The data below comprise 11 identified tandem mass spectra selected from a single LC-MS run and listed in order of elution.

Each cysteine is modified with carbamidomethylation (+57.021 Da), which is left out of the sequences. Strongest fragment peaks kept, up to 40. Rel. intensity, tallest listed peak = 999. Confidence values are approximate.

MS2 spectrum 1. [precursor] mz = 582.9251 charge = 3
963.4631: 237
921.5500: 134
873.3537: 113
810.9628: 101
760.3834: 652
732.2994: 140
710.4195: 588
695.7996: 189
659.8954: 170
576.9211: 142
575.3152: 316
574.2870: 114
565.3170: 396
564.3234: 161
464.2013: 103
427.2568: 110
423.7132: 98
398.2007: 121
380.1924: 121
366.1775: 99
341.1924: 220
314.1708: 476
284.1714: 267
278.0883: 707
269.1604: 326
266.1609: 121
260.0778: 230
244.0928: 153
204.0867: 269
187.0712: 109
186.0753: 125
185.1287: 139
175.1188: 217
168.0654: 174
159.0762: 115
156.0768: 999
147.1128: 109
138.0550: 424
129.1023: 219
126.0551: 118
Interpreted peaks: 147.1128 is y1 +K; 284.1714 is y2 +H; 873.3537 is y7; 695.7996 is y12^2; 187.0712 is b2 +GE; 244.0928 is b3 +G; 732.2994 is b14^2; 129.1023 is y1-H2O; 266.1609 is y2-H2O; 159.0762 is a2; 576.9211 is prec-H2O^3
Top hit: GEGIHVSGHGCQEDHK (very likely)

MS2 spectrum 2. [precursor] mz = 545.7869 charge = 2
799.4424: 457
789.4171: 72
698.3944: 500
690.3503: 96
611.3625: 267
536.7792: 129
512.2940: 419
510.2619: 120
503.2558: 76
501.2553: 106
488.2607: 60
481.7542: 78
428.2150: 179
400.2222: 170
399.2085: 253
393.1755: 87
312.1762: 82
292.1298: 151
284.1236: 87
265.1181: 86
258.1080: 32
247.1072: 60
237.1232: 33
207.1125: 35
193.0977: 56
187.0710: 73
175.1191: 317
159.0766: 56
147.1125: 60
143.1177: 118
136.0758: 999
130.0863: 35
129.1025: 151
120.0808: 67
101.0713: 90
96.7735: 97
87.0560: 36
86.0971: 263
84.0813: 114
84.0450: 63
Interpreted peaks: 175.1191 is y1 +R; 312.1762 is y2 +H; 399.2085 is y3 +S; 512.2940 is y4 +I; 611.3625 is y5 +V; 698.3944 is y6 +S; 799.4424 is y7 +T; 400.2222 is y7^2; 481.7542 is y8^2 +Y; 510.2619 is y9^2 +G; 292.1298 is b3 +AGY; 393.1755 is b4 +T; 501.2553 is y9-H2O^2; 101.0713 is a2; 536.7792 is prec-H2O^2; 237.1232 is internal YT-CO; 247.1072 is internal YT-H2O; 265.1181 is internal YT; 86.0971 is imm(L/I); 136.0758 is imm(Y)
Top hit: AGYTSVISHR (near certain)

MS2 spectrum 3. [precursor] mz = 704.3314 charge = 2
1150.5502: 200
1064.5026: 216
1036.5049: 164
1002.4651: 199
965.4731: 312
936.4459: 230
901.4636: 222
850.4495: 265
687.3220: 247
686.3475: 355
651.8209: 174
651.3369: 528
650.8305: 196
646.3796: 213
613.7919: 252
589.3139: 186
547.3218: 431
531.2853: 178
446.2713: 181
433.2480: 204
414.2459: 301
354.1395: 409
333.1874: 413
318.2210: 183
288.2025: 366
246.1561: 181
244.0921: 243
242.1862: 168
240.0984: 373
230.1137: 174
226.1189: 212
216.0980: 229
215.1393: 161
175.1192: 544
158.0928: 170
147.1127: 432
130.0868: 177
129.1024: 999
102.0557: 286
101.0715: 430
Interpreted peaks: 175.1192 is y1 +R; 246.1561 is y2 +A; 333.1874 is y3 +S; 446.2713 is y4 +I; 547.3218 is y5 +T; 646.3796 is y6 +V; 850.4495 is y8 +GM(ox); 965.4731 is y9 +D; 1036.5049 is y10 +A; 1150.5502 is y11 +N; 158.0928 is y1-NH3; 240.0984 is b2-H2O; 354.1395 is b3-H2O; 102.0557 is a1; 230.1137 is a2; 244.0921 is internal ADG; 101.0715 is imm(Q)
Top hit: EQNADGM(ox)VTISAR (near certain)

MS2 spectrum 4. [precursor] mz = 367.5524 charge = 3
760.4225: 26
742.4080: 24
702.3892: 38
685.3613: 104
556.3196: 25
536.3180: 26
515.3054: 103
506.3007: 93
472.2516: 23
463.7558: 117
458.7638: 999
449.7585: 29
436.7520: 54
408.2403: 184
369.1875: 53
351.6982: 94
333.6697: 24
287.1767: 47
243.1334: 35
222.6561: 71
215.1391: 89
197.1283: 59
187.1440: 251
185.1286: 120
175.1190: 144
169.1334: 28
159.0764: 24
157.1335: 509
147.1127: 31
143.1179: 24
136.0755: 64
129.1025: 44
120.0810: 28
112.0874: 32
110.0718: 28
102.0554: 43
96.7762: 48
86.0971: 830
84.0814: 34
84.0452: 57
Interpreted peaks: 175.1190 is y1 +R; 222.6561 is y3^2 +LR; 287.1767 is y4^2 +E; 702.3892 is y5 +E; 351.6982 is y5^2; 408.2403 is y6^2 +I; 458.7638 is y7^2 +T; 515.3054 is y8^2 +L; 185.1286 is b2 +AL; 556.3196 is y4-NH3; 685.3613 is y5-NH3; 449.7585 is y7-H2O^2; 506.3007 is y8-H2O^2; 157.1335 is a2; 187.1440 is internal LT-CO; 197.1283 is internal LT-H2O; 215.1391 is internal LT; 243.1334 is internal IE; 84.0452 is imm(E-H2O); 86.0971 is imm(L/I); 102.0554 is imm(E); 112.0874 is imm(R-NH3)
Top hit: ALTIEELRR (near certain)

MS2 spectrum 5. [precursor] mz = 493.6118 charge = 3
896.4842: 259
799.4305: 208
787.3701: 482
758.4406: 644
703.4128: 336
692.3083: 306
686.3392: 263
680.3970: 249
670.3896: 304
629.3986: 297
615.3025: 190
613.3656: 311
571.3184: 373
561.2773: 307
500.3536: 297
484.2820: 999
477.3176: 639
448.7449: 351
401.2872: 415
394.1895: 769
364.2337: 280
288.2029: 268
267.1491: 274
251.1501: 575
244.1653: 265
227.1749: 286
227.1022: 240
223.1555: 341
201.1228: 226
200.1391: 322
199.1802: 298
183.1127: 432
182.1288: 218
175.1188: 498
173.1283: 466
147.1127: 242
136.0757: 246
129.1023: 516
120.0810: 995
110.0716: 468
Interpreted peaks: 147.1127 is y1 +K; 680.3970 is y5; 615.3025 is b5; 686.3392 is b6 +A; 799.4305 is b7 +I; 129.1023 is y1-H2O; 136.0757 is imm(Y)
Top hit: RACLNAIEYLKK (very likely)

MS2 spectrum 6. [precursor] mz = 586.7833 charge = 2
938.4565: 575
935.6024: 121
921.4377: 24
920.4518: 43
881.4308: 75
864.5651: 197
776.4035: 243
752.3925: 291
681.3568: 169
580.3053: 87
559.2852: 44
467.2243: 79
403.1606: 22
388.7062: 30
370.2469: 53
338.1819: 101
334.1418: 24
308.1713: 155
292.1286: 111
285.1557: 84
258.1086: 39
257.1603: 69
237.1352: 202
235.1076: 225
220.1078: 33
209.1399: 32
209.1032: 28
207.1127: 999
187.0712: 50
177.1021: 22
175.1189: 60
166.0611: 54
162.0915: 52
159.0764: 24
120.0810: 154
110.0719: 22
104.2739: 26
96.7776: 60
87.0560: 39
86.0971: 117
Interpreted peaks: 175.1189 is y1 +R; 338.1819 is y2 +Y; 467.2243 is y3 +E; 580.3053 is y4 +I; 681.3568 is y5 +T; 752.3925 is y6 +A; 881.4308 is y7 +E; 938.4565 is y8 +G; 235.1076 is b2 +SF; 292.1286 is b3 +G; 920.4518 is y8-H2O; 921.4377 is y8-NH3; 403.1606 is b4-H2O; 207.1127 is a2; 159.0764 is internal GE-CO; 187.0712 is internal GE; 258.1086 is internal GEA; 334.1418 is internal FGE; 86.0971 is imm(L/I); 120.0810 is imm(F)
Top hit: SFGEATIEYR (near certain)

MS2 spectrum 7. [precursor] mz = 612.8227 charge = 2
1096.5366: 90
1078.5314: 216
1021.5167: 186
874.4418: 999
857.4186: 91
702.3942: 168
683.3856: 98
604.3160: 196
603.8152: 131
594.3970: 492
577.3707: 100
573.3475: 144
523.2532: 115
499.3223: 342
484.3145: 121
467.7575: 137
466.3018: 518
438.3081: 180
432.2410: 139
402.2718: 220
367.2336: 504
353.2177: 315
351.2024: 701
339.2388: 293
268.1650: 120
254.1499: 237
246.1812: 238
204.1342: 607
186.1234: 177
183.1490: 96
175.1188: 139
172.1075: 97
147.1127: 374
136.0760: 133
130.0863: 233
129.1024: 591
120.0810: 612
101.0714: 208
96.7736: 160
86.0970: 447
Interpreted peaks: 147.1127 is y1 +K; 204.1342 is y2 +G; 351.2024 is y3 +F; 523.2532 is y5 +GD; 573.3475 is b5; 702.3942 is b6 +E; 874.4418 is b8 +GD; 1021.5167 is b9 +F; 1078.5314 is b10 +G; 129.1024 is y1-H2O; 130.0863 is y1-NH3; 186.1234 is y2-H2O; 857.4186 is b8-NH3; 603.8152 is prec-H2O^2; 86.0970 is imm(L/I); 120.0810 is imm(F)
Top hit: RFLGVEGDFGK (near certain)

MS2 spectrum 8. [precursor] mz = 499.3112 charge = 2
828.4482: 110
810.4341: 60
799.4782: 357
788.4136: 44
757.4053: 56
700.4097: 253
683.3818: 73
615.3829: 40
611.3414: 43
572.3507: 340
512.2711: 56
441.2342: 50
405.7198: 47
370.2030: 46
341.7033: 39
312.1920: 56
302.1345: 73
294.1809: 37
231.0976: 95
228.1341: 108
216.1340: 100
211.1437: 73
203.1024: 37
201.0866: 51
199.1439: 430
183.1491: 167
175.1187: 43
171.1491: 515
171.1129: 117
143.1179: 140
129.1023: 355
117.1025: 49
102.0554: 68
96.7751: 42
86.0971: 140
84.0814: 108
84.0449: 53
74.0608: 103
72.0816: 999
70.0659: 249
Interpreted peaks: 175.1187 is y1 +R; 572.3507 is y5; 700.4097 is y6 +Q; 799.4782 is y7 +V; 199.1439 is b2 +VV; 683.3818 is y6-NH3; 171.1491 is a2; 143.1179 is internal GI-CO; 171.1129 is internal GI; 228.1341 is internal VQ; 72.0816 is imm(V); 84.0449 is imm(Q-NH3); 86.0971 is imm(L/I)
Top hit: VVVQGINLR (near certain)

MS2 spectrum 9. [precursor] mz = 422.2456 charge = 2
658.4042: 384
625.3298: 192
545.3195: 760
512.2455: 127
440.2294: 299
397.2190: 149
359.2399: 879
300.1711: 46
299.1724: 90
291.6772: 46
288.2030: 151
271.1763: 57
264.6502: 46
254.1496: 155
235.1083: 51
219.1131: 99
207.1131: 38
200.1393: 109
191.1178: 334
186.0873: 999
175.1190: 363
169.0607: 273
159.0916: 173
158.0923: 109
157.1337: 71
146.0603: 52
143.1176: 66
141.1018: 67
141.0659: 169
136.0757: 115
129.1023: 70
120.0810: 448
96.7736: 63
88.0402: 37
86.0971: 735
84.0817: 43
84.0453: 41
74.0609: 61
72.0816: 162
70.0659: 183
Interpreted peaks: 175.1190 is y1 +R; 288.2030 is y2 +L; 359.2399 is y3 +A; 545.3195 is y4 +W; 658.4042 is y5 +L; 186.0873 is b2 +AN; 299.1724 is b3 +L; 264.6502 is y4-NH3^2; 169.0607 is b2-NH3; 158.0923 is a2; 271.1763 is a3; 300.1711 is internal LW; 86.0971 is imm(L/I); 159.0916 is imm(W)
Top hit: ANLWALR (near certain)

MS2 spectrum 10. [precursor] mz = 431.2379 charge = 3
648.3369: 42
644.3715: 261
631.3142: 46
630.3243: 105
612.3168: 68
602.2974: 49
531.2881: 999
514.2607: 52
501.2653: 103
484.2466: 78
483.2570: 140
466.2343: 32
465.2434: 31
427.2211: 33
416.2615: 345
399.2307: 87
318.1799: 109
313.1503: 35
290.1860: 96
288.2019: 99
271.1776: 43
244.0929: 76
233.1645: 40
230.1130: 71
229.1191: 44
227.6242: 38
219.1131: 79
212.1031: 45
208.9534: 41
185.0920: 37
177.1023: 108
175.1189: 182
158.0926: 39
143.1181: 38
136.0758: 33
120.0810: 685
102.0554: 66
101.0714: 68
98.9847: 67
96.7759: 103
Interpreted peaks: 175.1189 is y1 +R; 288.2019 is y2 +L; 416.2615 is y3 +Q; 531.2881 is y4 +D; 644.3715 is y5 +I; 230.1130 is b2 +QT; 501.2653 is b5 +TLG; 648.3369 is b6 +F; 158.0926 is y1-NH3; 271.1776 is y2-NH3; 399.2307 is y3-NH3; 514.2607 is y4-NH3; 212.1031 is b2-H2O; 313.1503 is b3-H2O; 427.2211 is b4-NH3; 483.2570 is b5-H2O; 630.3243 is b6-H2O; 631.3142 is b6-NH3; 101.0714 is a1; 229.1191 is internal ID; 244.0929 is internal DQ; 318.1799 is internal LGF; 120.0810 is imm(F)
Top hit: QTTLGFIDQLR (near certain)

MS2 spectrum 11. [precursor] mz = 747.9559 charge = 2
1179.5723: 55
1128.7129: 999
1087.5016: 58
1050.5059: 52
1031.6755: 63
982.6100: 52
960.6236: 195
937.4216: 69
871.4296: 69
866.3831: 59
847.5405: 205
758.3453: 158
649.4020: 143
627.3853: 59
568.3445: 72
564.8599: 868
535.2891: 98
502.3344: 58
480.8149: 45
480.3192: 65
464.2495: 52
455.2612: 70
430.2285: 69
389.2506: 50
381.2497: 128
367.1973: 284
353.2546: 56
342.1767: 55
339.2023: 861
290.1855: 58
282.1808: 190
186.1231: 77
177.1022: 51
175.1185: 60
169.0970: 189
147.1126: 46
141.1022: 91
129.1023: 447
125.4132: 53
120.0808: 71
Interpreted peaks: 147.1126 is y1 +K; 389.2506 is y3 +NK; 502.3344 is y4 +L; 649.4020 is y5 +F; 847.5405 is y7 +VV; 960.6236 is y8 +L; 480.8149 is y8^2; 1128.7129 is y10 +PA; 564.8599 is y10^2; 367.1973 is b4; 464.2495 is b5 +P; 535.2891 is b6 +A; 129.1023 is y1-H2O; 339.2023 is a4; 141.1022 is internal PA-CO; 169.0970 is internal PA; 282.1808 is internal PAL; 381.2497 is internal VPAL; 480.3192 is internal PALVV; 627.3853 is internal PALVVF; 120.0808 is imm(F)
Top hit: (pyro)-QVGVPALVVFLNKK (near certain)

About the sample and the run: Protease for the digest: trypsin. For these measurements the instrument was Q Exactive and fragmentation was done by HCD.